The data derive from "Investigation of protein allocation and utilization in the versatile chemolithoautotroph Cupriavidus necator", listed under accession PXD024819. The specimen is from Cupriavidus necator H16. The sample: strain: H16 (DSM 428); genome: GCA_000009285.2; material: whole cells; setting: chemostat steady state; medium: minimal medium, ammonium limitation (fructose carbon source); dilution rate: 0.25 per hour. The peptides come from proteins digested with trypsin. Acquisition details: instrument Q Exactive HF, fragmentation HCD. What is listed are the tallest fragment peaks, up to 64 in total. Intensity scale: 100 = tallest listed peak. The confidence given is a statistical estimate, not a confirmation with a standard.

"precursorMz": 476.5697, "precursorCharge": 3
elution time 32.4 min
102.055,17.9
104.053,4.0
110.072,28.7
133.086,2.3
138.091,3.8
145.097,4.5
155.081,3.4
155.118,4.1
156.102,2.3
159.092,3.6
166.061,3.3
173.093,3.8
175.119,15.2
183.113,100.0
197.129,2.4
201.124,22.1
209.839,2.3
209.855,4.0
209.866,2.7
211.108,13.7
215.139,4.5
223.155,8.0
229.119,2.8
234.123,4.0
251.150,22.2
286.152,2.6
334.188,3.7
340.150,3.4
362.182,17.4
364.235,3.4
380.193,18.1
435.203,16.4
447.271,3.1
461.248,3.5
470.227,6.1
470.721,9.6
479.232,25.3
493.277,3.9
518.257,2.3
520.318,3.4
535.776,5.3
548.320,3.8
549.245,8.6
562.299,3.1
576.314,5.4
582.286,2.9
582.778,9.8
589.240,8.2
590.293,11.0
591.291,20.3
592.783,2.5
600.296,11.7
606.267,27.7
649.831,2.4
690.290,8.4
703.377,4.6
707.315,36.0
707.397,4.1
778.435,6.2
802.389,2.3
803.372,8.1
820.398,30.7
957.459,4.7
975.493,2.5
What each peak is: 102.06 is a1 | 104.05 is immonium M | 110.07 is immonium H | 175.12 is y1 | 197.13 is internal-LT-H2O | 201.12 is a2 | 211.11 is b2-H2O | 215.14 is internal-LT | 223.16 is internal-LH-CO | 229.12 is b2 | 251.15 is internal-LH | 286.15 is y2-H2O | 340.15 is b3-H2O | 362.18 is internal-ELH-H2O | 364.24 is internal-LHL | 380.19 is internal-ELH | 435.20 is y3 | 470.23 is y8-H2O²⁺ | 470.72 is y8-NH3²⁺ | 479.23 is y8²⁺ | 493.28 is internal-ELHL | 535.78 is y9²⁺ | 549.25 is y4 | 589.24 is y5-NH3 | 590.29 is b5-H2O | 591.29 is y10-H2O²⁺ | 600.30 is y10²⁺ | 606.27 is y5 | 649.83 is y11²⁺ | 690.29 is y6-NH3 | 703.38 is b6-H2O | 707.32 is y6 | 802.39 is y7-H2O | 803.37 is y7-NH3 | 820.40 is y7 | 957.46 is y8 | 975.49 is b9-H2O
Peptide matches:
1. EVELHLTGNMER (confidence 99%)
PTMs: none
Elemental formula: C59H98N18O21S
Theoretical neutral mass: 1426.6875 Da
Precursor error: -0.1 ppm
Bonds covered: 10 of 11
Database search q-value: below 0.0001
Protein: Copper resistance protein A, multi-copper oxidase (copA, Q0JZ57)
Location: 501-512
Taxon: Cupriavidus necator
Measured neutral mass: 1426.687 Da
Residues whose order the peaks leave open: M10-E11